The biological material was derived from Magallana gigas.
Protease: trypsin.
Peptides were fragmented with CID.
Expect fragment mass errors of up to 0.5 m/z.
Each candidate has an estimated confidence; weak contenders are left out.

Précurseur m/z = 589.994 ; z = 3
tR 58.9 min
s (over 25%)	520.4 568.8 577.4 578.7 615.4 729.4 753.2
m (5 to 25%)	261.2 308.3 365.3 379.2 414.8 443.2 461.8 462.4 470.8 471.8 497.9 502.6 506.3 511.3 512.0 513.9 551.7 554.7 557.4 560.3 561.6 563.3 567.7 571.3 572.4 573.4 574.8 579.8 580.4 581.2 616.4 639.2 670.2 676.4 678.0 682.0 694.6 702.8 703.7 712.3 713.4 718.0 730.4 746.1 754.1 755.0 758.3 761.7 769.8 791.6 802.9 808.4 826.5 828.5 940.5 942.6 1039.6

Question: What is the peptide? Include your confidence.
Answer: VLHYLSLNVNPEELK (near certain)

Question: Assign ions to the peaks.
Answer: 308.3 (y5++) | 365.3 (y6++) | 414.8 (y7++) | 461.8 (b8-H2O++) | 470.8 (b8++) | 511.3 (b9-H2O++) | 520.4 (b9++) | 568.8 (b10-H2O++ or b10-NH3++) | 577.4 (b10++) | 615.4 (y5) | 616.4 (y5 M+1) | 712.3 (y6-NH3) | 713.4 (b6) | 729.4 (y6) | 730.4 (y6 M+1) | 746.1 (b13-H2O++) | 808.4 (b7-H2O) | 826.5 (b7) | 828.5 (y7) | 940.5 (b8) | 942.6 (y8) | 1039.6 (b9)

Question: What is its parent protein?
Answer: EF-hand domain-containing protein (CGI_10020924, K1PW59), residues 431 to 445 (not unique: other genes encoding it, 1).

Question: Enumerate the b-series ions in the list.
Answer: b6, b7, b8, b9 and b10.

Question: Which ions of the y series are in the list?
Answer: y5, y6, y7 and y8.